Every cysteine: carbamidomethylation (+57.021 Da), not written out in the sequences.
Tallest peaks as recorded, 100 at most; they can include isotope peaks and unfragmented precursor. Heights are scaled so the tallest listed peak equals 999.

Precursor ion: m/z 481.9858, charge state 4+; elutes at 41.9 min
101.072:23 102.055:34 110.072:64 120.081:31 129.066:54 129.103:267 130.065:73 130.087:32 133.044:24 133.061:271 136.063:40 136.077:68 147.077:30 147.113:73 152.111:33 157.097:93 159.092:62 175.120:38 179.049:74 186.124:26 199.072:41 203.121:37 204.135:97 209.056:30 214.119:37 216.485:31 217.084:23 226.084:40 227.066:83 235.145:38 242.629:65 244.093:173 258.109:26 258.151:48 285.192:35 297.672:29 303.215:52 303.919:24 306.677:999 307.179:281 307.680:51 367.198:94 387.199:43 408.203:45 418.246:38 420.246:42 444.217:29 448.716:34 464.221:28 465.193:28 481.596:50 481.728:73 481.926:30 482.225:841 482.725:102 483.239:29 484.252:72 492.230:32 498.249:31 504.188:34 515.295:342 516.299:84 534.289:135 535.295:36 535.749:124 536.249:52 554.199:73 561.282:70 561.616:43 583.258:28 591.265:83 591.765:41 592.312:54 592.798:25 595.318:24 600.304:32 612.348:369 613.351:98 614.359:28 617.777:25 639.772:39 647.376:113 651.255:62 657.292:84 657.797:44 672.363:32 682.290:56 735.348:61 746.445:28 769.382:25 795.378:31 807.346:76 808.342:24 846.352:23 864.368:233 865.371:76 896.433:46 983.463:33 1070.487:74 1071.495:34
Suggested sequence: DQSSTLKHDWDPPDRK
Estimated confidence: 90%
PTMs: none
Elemental formula: C82H125N25O29
Error: +3.4 ppm
Cleavages seen: 6 of 15
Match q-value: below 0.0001
Source protein: Sorbin and SH3 domain-containing protein 2 (Sorbs2, Q3UTJ2)
Position in protein: 264-279
Protein's organism: Mus musculus
Neutral mass: 1923.914 Da
Residues whose order the peaks leave open: D1-Q2, S3-D11
Ions assigned: 101.072 -> Imm-Q; 110.072 -> Imm-H; 129.103 -> y1-H2O; 130.087 -> y1-NH3; 147.113 -> y1; 152.111 -> y2^2+; 159.092 -> Imm-W; 226.084 -> b2-H2O; 227.066 -> b2-NH3; 244.093 -> b2; 258.151 -> y4^2+; 297.672 -> y5-H2O^2+; 303.215 -> y2; 306.677 -> y5^2+; 307.179 -> y5^2+ isotope; 307.680 -> y5^2+ 2nd isotope; 418.246 -> y3; 448.716 -> y7-NH3^2+; 515.295 -> y4; 516.299 -> y4 isotope; 554.199 -> internal-HDWD; 561.282 -> y14^3+; 561.616 -> y14^3+ isotope; 591.265 -> b10-NH3^2+; 591.765 -> b10-NH3^2+ isotope; 595.318 -> y5-NH3; 612.348 -> y5; 613.351 -> y5 isotope; 614.359 -> y5 2nd isotope; 657.292 -> b11^2+; 657.797 -> b11^2+ isotope; 896.433 -> y7-NH3
Likely also present: VGGVFHSTC [z=2] - 157.097 -> b2; 179.049 -> y1; 214.119 -> b3; 504.188 -> y4; 651.255 -> y5; 807.346 -> y7; 864.368 -> y8

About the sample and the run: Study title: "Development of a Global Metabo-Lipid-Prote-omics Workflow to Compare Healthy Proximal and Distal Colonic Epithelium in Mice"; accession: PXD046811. organism=Mus musculus. Sample details: genotype: wild type; health: healthy. Protease for the digest: trypsin. The peptide ions were fragmented by HCD; the mass spectrometer was Q Exactive HF-X.